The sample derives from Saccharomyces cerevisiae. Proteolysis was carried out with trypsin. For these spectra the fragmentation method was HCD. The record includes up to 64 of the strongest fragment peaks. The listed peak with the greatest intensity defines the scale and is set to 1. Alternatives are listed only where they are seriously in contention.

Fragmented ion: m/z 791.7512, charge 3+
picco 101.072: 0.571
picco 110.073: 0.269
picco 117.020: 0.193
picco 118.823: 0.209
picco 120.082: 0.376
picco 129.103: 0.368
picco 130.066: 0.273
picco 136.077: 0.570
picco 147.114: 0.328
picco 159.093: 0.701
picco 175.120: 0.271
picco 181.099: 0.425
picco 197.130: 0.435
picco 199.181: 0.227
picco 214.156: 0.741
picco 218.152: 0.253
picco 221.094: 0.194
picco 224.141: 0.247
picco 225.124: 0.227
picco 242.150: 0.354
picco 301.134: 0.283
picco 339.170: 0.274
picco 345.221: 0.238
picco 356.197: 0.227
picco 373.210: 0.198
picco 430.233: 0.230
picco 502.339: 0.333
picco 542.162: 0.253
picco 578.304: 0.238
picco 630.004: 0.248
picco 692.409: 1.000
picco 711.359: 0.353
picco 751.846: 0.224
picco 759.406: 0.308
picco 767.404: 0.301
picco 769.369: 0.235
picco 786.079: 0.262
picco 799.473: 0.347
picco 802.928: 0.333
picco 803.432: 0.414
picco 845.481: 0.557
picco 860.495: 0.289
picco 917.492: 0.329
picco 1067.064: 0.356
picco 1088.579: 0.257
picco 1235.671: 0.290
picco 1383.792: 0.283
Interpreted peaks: [(101.07, "a1+"), (159.09, "imm(W)"), (175.12, "y1+"), (214.16, "a2+"), (224.14, "b2-H2O+"), (225.12, "b2-NH3+"), (242.15, "b2+"), (339.17, "b3-NH3+"), (356.20, "b3+"), (502.34, "y4+"), (767.40, "y13++"), (786.08, "precursor-NH3+++"), (802.93, "y14++"), (803.43, "y14++ 13C"), (845.48, "y7+")]
Possible identities:
1. QLNWNLALNAM[+15.9949]DKDIDLTLR	high
Formula: C103H169N29O33S
Monoisotopic mass: 2372.2158 Da
Intensity explained: 37%
Bonds covered: 7 of 19
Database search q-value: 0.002